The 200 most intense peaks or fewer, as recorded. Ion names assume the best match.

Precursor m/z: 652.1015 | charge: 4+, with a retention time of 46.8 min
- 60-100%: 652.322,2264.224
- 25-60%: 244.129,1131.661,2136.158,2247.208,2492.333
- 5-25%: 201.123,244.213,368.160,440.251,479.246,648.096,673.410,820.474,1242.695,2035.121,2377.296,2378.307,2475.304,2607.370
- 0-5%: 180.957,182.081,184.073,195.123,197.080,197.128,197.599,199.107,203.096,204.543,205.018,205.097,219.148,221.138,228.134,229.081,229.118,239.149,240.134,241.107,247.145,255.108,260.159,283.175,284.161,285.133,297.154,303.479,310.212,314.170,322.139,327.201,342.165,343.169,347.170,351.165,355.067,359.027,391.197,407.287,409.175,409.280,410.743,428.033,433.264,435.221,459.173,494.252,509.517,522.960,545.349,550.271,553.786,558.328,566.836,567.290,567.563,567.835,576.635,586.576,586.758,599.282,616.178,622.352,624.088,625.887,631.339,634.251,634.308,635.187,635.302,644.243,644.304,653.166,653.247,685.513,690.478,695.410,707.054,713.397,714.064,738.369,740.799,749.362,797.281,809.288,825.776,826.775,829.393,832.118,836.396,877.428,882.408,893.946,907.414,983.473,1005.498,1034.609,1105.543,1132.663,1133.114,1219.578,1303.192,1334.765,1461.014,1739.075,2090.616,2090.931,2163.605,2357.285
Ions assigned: 199.107 PT internal; 201.123 DI-CO internal; 229.081 b2+; 229.118 DI internal; 314.170 a3+; 342.165 b3+; 343.169 b3+ 13C; 410.743 y6++; 440.251 QPTI internal; 545.349 y4+; 673.410 y5+; 820.474 y6+; 1034.609 y8+; 1131.661 y9+; 1132.663 y9+ 13C; 1242.695 y10-NH3+; 1303.192 prec++; 2035.121 y16+; 2136.158 y17+; 2247.208 y18-NH3+; 2264.224 y18+; 2377.296 y19+; 2378.307 y19+ 13C; 2475.304 y20-NH3+; 2492.333 y20+
Proposed sequence: (+42.01)-ADIQTERAYQKQPTIFQNKKR
Est. probability: 0.99
Precursor error: -0.1 ppm; Share of listed intensity explained: 47%; Cleavages seen: 10 of 20; Neutral mass: 2604.377 Da; Order not fixed by the main ion series: E6-Q12, T14-I15, N18-R21

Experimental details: The sample derives from Homo sapiens. No protease was added before measurement. Instrument | Q Exactive HF.